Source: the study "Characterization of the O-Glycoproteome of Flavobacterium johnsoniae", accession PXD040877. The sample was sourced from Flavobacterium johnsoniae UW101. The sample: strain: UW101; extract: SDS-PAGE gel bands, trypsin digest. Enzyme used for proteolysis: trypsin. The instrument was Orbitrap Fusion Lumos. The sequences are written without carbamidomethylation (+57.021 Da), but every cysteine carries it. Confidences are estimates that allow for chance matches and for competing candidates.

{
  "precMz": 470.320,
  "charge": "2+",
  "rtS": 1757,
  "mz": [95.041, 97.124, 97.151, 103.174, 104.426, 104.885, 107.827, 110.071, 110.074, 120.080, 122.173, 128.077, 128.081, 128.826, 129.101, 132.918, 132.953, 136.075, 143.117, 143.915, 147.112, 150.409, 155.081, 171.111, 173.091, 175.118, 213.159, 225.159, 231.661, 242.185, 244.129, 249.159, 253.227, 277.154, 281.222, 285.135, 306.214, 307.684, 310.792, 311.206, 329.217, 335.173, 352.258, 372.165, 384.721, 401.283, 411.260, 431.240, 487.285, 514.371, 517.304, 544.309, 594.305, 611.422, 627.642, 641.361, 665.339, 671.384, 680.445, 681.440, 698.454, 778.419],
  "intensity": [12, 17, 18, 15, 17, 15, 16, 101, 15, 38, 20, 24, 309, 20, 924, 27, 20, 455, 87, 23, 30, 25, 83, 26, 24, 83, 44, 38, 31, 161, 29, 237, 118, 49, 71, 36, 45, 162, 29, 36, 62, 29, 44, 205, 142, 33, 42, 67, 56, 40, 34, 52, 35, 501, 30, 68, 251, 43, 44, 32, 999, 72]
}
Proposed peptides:
- LKSPLIIR (prob. 99%)
Modifications: none | Chemical formula: C44H82N12O10 | Bond coverage: 5 of 7 | Source protein: Candidate pectin or pectate lyase Polysaccharide lyase family 1 (Fjoh_4093, A5FCG8) | Species: Flavobacterium johnsoniae | Measured neutral mass: 938.625 Da
Ions assigned:
175.118  y1
225.159  b2-NH3
242.185  b2
306.214  y5^2+
311.206  b3-H2O
329.217  b3
401.283  y3
411.260  int. SPLI
514.371  y4
611.422  y5
680.445  y6-H2O
698.454  y6